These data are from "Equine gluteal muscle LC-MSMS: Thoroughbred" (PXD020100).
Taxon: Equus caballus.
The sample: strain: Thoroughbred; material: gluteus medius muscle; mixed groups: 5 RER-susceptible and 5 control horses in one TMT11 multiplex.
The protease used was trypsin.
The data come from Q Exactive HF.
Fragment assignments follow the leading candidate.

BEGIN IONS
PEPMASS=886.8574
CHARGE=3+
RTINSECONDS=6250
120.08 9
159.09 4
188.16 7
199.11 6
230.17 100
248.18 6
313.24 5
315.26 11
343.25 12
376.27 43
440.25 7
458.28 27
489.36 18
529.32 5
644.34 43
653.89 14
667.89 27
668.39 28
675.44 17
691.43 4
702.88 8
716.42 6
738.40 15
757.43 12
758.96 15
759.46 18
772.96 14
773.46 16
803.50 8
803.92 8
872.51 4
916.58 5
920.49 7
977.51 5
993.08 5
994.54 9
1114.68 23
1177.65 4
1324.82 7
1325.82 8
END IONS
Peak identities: 376.27 -> y(1) +K[+229.1629], 489.36 -> y(2) +I, 675.44 -> y(3) +W, 803.50 -> y(4) +Q, 916.58 -> y(5) +I, 1114.68 -> y(7) +PT, 1324.82 -> y(9) +PI, 343.25 -> b(1) +[+229.1629]-I, 458.28 -> b(2) +D, 529.32 -> b(3) +A, 644.34 -> b(4) +D, 757.43 -> b(5) +I, 920.49 -> b(6) +Y, 977.51 -> b(7) +G, 667.89 -> b(8)++ +K[+229.1629], 716.42 -> b(9)++ +P, 772.96 -> b(10)++ +I, 315.26 -> a(1), 199.11 -> internal-PT, 440.25 -> internal-PTIQ, 691.43 -> internal-IYGK[+229.1629], 159.09 -> immonium W, 230.17 -> cleaved tag, 668.39 -> b(8)++ isotope, 773.46 -> b(10)++ isotope, 1325.82 -> y(9) isotope
Interpretation: [+229.1629]-IDADIYGK[+229.1629]PIPTIQWIK[+229.1629], very strong
Formula: C118[13C]12H207N24[15N]3O31; Mass error: -9.8 ppm; Share of listed intensity explained: 79%; Observed mass: 2657.550 Da